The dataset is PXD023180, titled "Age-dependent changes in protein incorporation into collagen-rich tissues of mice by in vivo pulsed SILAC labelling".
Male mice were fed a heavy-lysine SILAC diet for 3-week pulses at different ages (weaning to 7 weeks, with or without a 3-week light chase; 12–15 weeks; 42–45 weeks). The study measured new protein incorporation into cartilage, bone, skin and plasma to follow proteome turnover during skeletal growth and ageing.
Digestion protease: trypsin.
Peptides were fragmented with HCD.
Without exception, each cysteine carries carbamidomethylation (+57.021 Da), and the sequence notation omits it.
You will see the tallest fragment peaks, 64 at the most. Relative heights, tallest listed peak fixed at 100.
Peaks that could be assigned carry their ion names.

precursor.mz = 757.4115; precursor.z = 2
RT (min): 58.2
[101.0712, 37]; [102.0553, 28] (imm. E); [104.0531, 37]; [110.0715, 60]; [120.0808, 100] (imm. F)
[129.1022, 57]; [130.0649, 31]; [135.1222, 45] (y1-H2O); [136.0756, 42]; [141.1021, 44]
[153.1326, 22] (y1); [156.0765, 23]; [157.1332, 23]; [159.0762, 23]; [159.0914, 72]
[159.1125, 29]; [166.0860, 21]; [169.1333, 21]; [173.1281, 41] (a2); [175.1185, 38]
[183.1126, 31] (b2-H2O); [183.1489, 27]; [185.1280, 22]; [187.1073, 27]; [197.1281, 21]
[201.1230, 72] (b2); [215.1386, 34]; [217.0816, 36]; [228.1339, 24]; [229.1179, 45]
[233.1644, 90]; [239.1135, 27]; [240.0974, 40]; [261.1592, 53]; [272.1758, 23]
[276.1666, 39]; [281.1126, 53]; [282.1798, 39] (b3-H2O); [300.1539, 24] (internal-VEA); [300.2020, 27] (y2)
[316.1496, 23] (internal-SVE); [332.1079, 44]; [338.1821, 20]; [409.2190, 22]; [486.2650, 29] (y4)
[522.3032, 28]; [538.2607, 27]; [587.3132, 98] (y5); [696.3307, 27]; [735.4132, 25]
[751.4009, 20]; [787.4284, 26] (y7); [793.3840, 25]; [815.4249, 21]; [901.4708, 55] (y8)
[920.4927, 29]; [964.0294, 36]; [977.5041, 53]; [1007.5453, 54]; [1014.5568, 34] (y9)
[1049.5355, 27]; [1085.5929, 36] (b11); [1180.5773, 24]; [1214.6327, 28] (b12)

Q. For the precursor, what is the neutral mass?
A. 1512.808 Da [(m/z − 1.00728) × 2].

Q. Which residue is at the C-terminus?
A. Lysine, written K.

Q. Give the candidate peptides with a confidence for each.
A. LSVEALNSLTGEFK[+6.0201]
ID confidence: 0.99

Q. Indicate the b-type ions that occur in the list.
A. b2, b11 and b12.